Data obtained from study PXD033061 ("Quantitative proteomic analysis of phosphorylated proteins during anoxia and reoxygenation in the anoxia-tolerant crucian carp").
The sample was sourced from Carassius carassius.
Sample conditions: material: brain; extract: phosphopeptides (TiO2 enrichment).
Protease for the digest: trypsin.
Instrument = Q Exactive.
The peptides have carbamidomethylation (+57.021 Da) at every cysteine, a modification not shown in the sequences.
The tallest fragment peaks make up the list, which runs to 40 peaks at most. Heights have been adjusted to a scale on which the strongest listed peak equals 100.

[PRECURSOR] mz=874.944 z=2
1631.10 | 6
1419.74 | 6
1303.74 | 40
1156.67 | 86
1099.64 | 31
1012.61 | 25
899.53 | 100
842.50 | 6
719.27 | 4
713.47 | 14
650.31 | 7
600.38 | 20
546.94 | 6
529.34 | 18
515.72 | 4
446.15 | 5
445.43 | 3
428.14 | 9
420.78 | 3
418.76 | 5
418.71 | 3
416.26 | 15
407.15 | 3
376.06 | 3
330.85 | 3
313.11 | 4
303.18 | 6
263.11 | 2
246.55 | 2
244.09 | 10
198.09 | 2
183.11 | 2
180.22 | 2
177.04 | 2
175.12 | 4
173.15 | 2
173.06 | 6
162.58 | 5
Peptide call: DGASDFGSLGELALLQR (prob. 0.99)
Modified residues: none; Calculated monoisotopic mass: 1747.8741 Da; Backbone bonds with an ion: 14 of 16; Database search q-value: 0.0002; Source protein: Rho guanine nucleotide exchange factor 2-like isoform X1 (LOC113062356, A0A6P6LTV2); Protein positions: 782-798; Precursor neutral mass: 1747.873 Da; Residues whose order the peaks leave open: D1-G2, S4-D5
Annotation: 175.12 = y1 +R, 303.18 = y2 +Q, 416.26 = y3 +L, 529.34 = y4 +L, 600.38 = y5 +A, 713.47 = y6 +L, 842.50 = y7 +E, 899.53 = y8 +G, 1012.61 = y9 +L, 1099.64 = y10 +S, 1156.67 = y11 +G, 1303.74 = y12 +F, 173.06 = b2 +DG, 244.09 = b3 +A, 446.15 = b5 +SD, 313.11 = b4-H2O, 428.14 = b5-H2O, 719.27 = b8-H2O, 407.15 = int SDFG